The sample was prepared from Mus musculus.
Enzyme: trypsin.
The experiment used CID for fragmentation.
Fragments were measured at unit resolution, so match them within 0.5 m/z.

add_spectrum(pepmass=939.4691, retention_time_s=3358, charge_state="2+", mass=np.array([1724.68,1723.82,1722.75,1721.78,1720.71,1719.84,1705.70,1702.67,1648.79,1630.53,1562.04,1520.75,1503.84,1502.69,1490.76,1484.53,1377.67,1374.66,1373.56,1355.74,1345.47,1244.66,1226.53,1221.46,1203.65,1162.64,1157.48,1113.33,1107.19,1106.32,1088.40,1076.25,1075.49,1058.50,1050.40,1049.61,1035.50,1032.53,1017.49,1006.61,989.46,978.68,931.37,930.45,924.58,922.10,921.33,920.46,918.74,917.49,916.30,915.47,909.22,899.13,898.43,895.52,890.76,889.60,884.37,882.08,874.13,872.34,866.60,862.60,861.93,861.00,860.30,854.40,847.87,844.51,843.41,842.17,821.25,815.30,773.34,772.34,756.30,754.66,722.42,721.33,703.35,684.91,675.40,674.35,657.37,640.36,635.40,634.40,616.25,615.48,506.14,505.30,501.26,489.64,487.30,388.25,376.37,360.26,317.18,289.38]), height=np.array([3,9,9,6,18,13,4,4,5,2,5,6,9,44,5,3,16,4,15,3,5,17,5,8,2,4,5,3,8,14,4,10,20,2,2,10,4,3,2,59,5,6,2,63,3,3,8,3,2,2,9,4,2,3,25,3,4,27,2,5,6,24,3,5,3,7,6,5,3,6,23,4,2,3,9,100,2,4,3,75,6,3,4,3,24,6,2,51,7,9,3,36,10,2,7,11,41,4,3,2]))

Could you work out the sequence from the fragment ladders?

Precursor (2+) at m/z 939.4691: neutral mass 1876.924 Da.

Start at 19.018 (water plus a proton) and follow the y series from the C-terminus:
y1 376.37: +357.35 = K(+229.16)
y2 505.30: +128.93 = E
y3 634.40: +129.10 = E
y4 721.33: +86.93 = S
y(n) 872.34: +151.01 = unidentified residues
y(n) 1035.50: +163.16 = Y
y(n) 1106.32: +70.82 = A
y(n) 1221.46: +115.14 = D
y(n) 1377.67: +156.21 = R
y(n) 1490.76: +113.09 = L/I
From the last y ion up to MH+: 387.17 = tentatively A + S, or G + T, after taking off the terminal +229.16, order unknown

Stepping through the b ions from the N-terminus, beginning from a proton (1.007):
b1 317.18: +316.17 = S with the terminal +229.16
b2 388.25: +71.07 = A
b3 501.26: +113.01 = L/I
b4 657.37: +156.11 = R
b5 772.34: +114.97 = D
b6 843.41: +71.07 = A
b7 1006.61: +163.20 = Y
b(n) 1157.48: +150.87 = unidentified residues
b(n) 1244.66: +87.18 = S
b(n) 1373.56: +128.90 = E
b(n) 1502.69: +129.13 = E
Delta (MH+ - H2O - last b): 357.23 = K(+229.16)

These steps get as far as [+229.1629]-SALRDAY<150.87>SEEK[+229.1629], leaving the gaps open. Each L may be isoleucine.

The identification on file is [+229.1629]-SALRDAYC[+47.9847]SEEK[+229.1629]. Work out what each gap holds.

- C[+47.9847]: calculated 150.994, observed 150.87
Calculated mass 1876.924 Da; observed 1876.924 Da.

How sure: fairly high, 90%
Fragment annotation: 317.18 (b1), 360.26 (a2), 376.37 (y1), 388.25 (b2), 487.30 (y2-18), 501.26 (b3), 505.30 (y2), 506.14 (y2 M+1), 634.40 (y3), 635.40 (y3 M+1), 640.36 (b4-17), 657.37 (b4), 703.35 (y4-18), 721.33 (y4), 722.42 (y4 M+1), 772.34 (b5), 773.34 (b5 M+1), 843.41 (b6), 844.51 (b6 M+1), 854.40 (y5-18), 872.34 (y5), 930.45 (precursor-18^2), 989.46 (b7-17), 1006.61 (b7), 1017.49 (y6-18), 1035.50 (y6), 1088.40 (y7-18), 1106.32 (y7), 1107.19 (y7 M+1), 1157.48 (b8), 1221.46 (y8), 1226.53 (b9-18), 1244.66 (b9), 1373.56 (b10), 1374.66 (b10 M+1), 1377.67 (y9), 1484.53 (b11-18), 1490.76 (y10), 1502.69 (b11), 1503.84 (b11 M+1)